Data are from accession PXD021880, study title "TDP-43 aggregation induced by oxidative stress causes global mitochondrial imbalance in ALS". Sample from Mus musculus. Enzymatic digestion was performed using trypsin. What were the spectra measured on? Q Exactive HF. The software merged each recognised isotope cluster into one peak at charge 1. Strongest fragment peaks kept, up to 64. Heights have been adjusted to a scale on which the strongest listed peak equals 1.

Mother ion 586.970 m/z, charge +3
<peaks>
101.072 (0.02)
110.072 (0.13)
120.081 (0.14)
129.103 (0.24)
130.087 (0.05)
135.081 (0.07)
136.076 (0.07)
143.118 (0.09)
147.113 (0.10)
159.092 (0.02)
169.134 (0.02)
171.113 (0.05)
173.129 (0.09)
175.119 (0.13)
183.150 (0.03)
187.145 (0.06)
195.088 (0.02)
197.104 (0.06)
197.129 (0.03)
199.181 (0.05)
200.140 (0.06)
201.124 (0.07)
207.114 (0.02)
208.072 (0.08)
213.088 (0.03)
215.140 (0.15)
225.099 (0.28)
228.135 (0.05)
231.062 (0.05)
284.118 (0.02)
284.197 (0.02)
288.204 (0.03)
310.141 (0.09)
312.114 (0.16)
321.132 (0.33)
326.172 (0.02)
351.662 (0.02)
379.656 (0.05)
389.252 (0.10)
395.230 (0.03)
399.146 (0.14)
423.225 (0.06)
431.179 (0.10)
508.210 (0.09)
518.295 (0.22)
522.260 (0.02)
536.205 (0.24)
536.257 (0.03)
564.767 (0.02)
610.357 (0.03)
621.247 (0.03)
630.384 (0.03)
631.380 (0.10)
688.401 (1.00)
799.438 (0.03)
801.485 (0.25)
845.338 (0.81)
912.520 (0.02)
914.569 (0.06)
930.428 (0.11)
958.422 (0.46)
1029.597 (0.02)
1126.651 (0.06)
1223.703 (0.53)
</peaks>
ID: SHC[Propionamide]HPPDLLGLETLR
Confidence in the match: very likely, 90%
Formula: C76H123N23O23S
Matched intensity: 75%
Bonds covered: 13 of 14
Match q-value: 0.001
Neutral mass: 1757.888 Da
Order taken from the database: S1-H2
Peak labels: 175.12 = y1; 288.20 = y2; 389.25 = y3; 518.30 = y4; 631.38 = y5; 688.40 = y6; 801.49 = y7; 914.57 = y8; 1029.60 = y9; 1126.65 = y10; 1223.70 = y11; 225.10 = b2; 399.15 = b3; 536.21 = b4; 845.34 = b7; 958.42 = b8; 536.26 = b9++; 564.77 = b10++; 197.10 = a2; 508.21 = a4; 930.43 = a8; 143.12 = int LG-CO; 171.11 = int LG; 187.15 = int TL-CO; 197.13 = int TL-H2O; 213.09 = int PD; 215.14 = int TL; 284.12 = int HC[Propionamide]-CO; 284.20 = int LLG; 310.14 = int PPD; 312.11 = int HC[Propionamide]; 326.17 = int PDL; 423.23 = int PPDL; 110.07 = imm. H